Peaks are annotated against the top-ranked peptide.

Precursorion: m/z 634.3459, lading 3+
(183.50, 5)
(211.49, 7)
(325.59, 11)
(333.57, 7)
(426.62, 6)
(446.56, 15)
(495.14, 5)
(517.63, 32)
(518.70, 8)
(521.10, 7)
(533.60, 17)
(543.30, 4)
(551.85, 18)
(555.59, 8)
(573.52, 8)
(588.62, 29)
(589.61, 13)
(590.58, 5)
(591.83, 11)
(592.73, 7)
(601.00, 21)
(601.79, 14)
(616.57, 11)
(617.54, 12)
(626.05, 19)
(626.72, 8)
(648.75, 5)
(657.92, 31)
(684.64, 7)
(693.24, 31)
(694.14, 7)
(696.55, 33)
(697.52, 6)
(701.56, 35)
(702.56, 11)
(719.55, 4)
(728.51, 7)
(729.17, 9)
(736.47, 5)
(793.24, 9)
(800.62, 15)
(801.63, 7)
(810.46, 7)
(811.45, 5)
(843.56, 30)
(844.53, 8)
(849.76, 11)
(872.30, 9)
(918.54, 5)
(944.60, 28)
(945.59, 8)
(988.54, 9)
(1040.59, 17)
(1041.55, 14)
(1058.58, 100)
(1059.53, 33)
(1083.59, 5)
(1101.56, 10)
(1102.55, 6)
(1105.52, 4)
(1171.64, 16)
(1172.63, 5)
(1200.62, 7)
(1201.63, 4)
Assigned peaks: {"446.56": "y4", "495.14": "b10²⁺", "517.63": "y5", "518.70": "y5 iso1", "588.62": "y6", "589.61": "y6 iso1", "601.00": "b12²⁺", "648.75": "b13-H2O²⁺", "693.24": "b14²⁺", "701.56": "y7", "702.56": "y7 iso1", "793.24": "b16²⁺", "800.62": "y8", "801.63": "y8 iso1", "849.76": "b17²⁺", "872.30": "y17²⁺", "988.54": "b10", "1101.56": "b11", "1102.55": "b11 iso1"}
Sequence: SATANTLEEALVIAAEIGK
Match probability: 90%
Calculated monoisotopic mass: 1900.0153 Da
Intensity explained: 32%
Cleavages seen: 9 of 18
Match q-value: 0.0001
Organism: Chlamydomonas reinhardtii
Neutral mass: 1900.016 Da
Order taken from the database: S1-A2, T3-A10, G18-K19

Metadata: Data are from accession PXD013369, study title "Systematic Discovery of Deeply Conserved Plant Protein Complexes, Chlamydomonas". The specimen is from Chlamydomonas reinhardtii. Native lysis (liquid N2 grinding, freeze-thaw, NP40 buffer, sonication) or CelLytic PN nuclear extraction; SEC (BioSep-SEC-s4000) or mixed-bed ion exchange (PolyWAX-PolyWAX-PolyCAT); trypsin digestion (SP3 or in solution); C18 desalting; 75 min topspeed CID LC-MS/MS on Orbitrap Fusion or Fusion Lumos. Proteolysis was carried out with trypsin. How were the ions fragmented? By CID. Low-resolution MS/MS; allow 0.5 m/z on fragment masses.